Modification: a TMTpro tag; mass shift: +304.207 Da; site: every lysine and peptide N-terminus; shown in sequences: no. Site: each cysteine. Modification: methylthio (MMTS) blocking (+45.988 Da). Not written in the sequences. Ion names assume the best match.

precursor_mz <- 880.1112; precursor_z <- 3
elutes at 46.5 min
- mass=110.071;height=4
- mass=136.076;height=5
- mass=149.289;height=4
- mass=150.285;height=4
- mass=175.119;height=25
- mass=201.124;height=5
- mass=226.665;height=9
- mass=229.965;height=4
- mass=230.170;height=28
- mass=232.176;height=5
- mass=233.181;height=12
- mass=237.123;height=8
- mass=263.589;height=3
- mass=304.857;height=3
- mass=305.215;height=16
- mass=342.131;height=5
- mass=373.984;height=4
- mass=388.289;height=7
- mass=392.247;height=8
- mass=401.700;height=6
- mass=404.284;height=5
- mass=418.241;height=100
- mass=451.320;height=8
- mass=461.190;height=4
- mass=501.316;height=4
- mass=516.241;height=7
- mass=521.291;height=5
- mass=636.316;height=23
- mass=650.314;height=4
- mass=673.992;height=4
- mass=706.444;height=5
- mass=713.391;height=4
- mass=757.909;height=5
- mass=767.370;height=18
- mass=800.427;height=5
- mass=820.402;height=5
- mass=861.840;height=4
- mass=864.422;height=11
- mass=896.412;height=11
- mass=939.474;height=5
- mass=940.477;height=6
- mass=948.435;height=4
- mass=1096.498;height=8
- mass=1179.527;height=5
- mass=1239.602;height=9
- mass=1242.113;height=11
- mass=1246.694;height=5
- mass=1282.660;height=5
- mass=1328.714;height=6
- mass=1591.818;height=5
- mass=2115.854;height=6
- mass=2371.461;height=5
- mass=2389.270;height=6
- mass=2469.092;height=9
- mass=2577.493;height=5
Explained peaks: 175.119 [y1 +R], 418.241 [y4 +GSV], 767.370 [y7 +SFD], 896.412 [y8 +E], 1328.714 [y9 +K], 392.247 [b1 +S], 521.291 [b2 +E], 636.316 [b3 +D], 1096.498 [b7], 516.241 [y5-NH3], 820.402 [b5-H2O], 1179.527 [b8-H2O], 461.190 [internal TTEE], 305.215 [whole tag]
Best candidate: SEDTTEETLKESFDGSVR
Conf.: 99%
Elemental formula: C99[13C]14H182N24[15N]4O43
Calculated mass: 2637.3267 Da
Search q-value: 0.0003
Species: Homo sapiens
Order taken from the database: T4-E7, T8-L9, S12-D14, G15-V17

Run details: Taxonomy: Homo sapiens. Sample details: strain: LNCaP; material: nuclear lysate. Digest: trypsin. Setup: Orbitrap Exploris 480, HCD.